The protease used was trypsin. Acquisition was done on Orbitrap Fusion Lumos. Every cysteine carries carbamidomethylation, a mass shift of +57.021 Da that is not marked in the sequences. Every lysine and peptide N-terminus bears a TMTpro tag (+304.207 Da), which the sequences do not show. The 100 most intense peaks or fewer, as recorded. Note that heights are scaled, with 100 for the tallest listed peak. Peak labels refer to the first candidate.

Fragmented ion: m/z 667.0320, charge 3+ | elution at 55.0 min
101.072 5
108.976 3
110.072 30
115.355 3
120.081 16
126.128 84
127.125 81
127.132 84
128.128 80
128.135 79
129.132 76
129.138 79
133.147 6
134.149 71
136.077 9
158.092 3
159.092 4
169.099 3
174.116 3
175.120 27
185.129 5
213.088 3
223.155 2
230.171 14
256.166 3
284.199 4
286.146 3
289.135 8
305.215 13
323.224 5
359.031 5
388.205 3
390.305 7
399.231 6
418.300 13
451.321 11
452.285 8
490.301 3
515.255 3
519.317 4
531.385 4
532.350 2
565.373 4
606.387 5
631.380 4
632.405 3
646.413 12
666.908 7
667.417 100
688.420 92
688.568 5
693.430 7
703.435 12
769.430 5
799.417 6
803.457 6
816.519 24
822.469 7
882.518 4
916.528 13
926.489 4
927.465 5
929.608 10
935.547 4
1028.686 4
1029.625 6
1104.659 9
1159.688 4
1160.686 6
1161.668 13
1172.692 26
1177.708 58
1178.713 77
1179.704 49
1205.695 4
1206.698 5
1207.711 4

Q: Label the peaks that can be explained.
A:
  101.072 immonium Q
  110.072 immonium H
  120.081 immonium F
  126.128 reporter ion
  127.125 reporter ion
  127.132 reporter ion
  128.128 reporter ion
  128.135 reporter ion
  129.132 reporter ion
  129.138 reporter ion
  133.147 reporter ion
  134.149 reporter ion
  136.077 immonium Y
  158.092 y1-NH3
  175.120 y1
  305.215 tag ion
  452.285 b1
  565.373 b2
  693.430 b3
  799.417 y6
  822.469 b4
  927.465 y7
  935.547 b5

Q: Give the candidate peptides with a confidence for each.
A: FLQELHQYFVQSR, 99%
Likely co-fragmented peptide: IIDGLLVMR/2 at m/z 667.42, with b2 531.385, b3 646.413, y6 688.420, b4 703.435, b5 816.519, y8 916.528, b6 929.608